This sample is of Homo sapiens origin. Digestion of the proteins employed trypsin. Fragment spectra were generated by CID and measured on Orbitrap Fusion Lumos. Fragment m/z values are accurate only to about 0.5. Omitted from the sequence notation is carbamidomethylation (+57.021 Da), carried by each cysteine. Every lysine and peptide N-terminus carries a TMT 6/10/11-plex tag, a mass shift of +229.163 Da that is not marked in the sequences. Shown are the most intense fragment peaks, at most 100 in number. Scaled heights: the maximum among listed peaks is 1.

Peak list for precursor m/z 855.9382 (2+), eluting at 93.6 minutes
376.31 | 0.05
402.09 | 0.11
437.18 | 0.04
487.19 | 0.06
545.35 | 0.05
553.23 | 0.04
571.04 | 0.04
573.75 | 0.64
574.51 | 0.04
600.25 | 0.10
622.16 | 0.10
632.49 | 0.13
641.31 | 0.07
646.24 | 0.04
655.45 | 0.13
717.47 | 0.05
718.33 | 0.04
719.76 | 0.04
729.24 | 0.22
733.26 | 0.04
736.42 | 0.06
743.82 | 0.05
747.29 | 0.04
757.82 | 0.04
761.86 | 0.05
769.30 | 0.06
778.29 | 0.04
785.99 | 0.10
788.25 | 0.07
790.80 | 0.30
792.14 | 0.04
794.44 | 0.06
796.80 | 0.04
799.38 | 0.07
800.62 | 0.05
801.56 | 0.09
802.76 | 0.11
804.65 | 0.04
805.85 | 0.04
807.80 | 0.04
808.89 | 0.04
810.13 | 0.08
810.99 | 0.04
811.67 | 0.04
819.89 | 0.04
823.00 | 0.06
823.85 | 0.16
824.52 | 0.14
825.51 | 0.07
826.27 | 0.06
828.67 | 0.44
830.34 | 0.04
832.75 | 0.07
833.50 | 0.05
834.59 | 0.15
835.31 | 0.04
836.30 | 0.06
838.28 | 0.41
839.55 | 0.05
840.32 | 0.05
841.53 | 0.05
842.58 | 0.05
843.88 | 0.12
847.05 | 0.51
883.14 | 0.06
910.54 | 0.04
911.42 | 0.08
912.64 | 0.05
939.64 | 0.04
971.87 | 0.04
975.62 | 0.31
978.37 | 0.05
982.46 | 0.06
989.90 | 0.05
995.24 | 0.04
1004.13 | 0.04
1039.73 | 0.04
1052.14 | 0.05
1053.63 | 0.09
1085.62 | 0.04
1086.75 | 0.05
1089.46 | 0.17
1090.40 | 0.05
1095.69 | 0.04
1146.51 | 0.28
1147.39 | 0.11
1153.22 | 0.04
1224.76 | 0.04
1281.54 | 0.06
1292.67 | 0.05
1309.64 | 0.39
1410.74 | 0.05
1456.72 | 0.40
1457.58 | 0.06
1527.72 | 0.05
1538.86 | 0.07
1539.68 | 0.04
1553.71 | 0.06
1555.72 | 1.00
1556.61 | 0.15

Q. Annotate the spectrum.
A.
- 402.09: y3 +FVH
- 622.16: y5 +GY
- 982.46: y8 +VFN
- 487.19: b3 +AGE
- 600.25: b4 +L
- 729.24: b5 +E
- 828.67: b6 +V
- 975.62: b7 +F
- 1089.46: b8 +N
- 1146.51: b9 +G
- 1309.64: b10 +Y
- 1456.72: b11 +F
- 1555.72: b12 +V
- 847.05: prec-H2O++
- 1090.40: b8 13C
- 1147.39: b9 13C
- 1457.58: b11 13C
- 1556.61: b12 13C

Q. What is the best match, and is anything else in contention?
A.
1. AGELEVFNGYFVH (very strong, 99%)

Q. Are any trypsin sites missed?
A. None present.

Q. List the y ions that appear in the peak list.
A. y3, y5 and y8.

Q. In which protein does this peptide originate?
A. Inter-alpha-trypsin inhibitor heavy chain H2 (ITIH2, P19823), residues 285 to 297.

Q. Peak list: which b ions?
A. b3, b4, b5, b6, b7, b8, b9, b10, b11 and b12.